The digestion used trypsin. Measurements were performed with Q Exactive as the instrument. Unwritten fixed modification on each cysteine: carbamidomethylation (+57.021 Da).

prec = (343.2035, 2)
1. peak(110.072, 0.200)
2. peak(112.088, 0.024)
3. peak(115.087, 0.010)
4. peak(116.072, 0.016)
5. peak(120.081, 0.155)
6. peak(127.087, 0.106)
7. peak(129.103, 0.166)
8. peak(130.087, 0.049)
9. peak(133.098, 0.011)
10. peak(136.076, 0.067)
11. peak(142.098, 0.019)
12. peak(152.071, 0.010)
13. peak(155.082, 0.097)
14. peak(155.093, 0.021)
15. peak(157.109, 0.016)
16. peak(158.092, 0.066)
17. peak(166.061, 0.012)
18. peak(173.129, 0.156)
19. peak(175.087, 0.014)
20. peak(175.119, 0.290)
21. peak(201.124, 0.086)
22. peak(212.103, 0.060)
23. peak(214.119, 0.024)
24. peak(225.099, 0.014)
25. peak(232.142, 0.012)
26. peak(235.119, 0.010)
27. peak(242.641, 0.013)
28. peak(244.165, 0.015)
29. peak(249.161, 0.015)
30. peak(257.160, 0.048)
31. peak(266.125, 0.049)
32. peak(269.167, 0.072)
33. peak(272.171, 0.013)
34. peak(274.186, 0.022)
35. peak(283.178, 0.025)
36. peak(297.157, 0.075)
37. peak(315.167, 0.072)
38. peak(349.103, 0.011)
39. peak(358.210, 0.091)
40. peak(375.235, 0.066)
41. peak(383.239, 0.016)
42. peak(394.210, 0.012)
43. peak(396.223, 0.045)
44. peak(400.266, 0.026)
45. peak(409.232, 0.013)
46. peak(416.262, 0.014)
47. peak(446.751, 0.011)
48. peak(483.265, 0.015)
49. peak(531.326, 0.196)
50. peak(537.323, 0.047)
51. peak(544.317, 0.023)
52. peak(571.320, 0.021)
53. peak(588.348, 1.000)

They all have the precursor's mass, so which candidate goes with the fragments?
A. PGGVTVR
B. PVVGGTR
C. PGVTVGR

Best fit: A

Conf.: almost certain
Marked peaks:
112.088,imm. R-17
127.087,a2
155.082,b2
157.109,y1-18
158.092,y1-17
173.129,internal-VT-28
175.119,y1
201.124,internal-VT
212.103,b3
214.119,internal-GGV
257.160,y2-17
274.186,y2
315.167,internal-GGVT
358.210,y3-17
375.235,y3
394.210,b5-18
531.326,y5
571.320,y6-17
588.348,y6